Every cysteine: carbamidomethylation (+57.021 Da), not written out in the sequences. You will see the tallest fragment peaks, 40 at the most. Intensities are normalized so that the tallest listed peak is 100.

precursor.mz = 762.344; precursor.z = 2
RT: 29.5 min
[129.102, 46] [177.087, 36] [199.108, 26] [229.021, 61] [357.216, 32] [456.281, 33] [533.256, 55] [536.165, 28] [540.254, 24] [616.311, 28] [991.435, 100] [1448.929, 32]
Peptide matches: {"KEVVCTNCPTGTTG": "probable, 90%"}
PTMs: only the fixed ones
Molecular formula: C60H102N18O24S2
Matched intensity: 62%
Bonds covered: 5 of 13
Source protein: Laminin subunit gamma-1 (LAMC1, P11047)
Protein's organism: Homo sapiens
Order not fixed by the main ion series: K1-V3, T6-C8, P9-T12, T13-G14
Fragment matches: 177.087 [y2], 199.108 [internal PT], 357.216 [b3], 456.281 [b4], 533.256 [y6], 616.311 [b5], 991.435 [b8]

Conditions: In terms of species, the sample is from Homo sapiens. Recorded for this sample: material: frontal cortex; clinical group: Alzheimer's disease. Proteolytic enzyme: Lys-N. Which instrument and fragmentation? Orbitrap Eclipse and HCD.